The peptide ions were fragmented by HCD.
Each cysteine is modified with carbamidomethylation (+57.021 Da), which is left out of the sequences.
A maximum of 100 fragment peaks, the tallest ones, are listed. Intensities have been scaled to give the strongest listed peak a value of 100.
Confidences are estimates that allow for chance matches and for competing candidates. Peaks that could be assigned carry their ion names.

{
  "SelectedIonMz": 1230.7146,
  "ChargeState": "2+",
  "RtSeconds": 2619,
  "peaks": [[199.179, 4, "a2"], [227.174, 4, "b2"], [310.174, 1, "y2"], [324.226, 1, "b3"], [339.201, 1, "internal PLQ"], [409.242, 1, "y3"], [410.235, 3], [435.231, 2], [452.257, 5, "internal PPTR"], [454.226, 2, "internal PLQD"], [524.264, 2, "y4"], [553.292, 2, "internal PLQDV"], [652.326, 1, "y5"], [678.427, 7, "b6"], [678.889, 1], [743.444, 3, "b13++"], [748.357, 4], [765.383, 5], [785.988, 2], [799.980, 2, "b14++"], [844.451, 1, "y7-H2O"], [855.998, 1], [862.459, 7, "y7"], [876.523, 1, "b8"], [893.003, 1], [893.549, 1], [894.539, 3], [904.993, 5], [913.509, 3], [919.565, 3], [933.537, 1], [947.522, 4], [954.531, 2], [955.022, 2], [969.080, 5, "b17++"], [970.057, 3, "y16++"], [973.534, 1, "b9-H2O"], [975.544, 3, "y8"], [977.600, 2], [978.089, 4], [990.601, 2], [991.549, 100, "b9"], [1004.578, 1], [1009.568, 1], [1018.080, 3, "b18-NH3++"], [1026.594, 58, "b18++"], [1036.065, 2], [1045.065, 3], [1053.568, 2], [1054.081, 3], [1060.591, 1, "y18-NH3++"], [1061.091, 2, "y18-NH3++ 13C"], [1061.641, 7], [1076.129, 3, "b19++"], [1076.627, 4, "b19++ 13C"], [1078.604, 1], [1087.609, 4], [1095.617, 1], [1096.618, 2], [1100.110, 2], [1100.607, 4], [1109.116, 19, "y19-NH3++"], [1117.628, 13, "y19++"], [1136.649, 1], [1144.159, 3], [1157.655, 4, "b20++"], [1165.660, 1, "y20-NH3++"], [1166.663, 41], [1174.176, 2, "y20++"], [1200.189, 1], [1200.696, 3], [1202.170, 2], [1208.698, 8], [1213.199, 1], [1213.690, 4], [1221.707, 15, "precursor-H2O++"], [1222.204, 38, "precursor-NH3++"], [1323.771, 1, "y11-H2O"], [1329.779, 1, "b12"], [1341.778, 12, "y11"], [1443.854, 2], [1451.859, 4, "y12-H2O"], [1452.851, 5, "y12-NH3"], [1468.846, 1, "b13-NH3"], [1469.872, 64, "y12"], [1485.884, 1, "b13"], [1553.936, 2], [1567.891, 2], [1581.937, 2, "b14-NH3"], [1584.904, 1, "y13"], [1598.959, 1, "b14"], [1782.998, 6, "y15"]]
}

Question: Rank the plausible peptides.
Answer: ILPPTRPTDKPLRLPLQDVYK - 99%

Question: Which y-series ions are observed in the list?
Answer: y2, y3, y4, y5, y7, y8, y11, y12, y13, y15, y16, y19 and y20.

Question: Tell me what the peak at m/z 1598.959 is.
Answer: m/z 1598.959 is labelled b14, which refers to the first 14 residues (ILPPTRPTDKPLRL), charge 1+.

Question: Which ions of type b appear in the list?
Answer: b2, b3, b6, b8, b9, b12, b13, b14, b17, b18, b19 and b20.

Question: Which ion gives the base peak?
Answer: Ion b9 is the peak at m/z 991.549: the first 9 residues (ILPPTRPTD), charge 1+.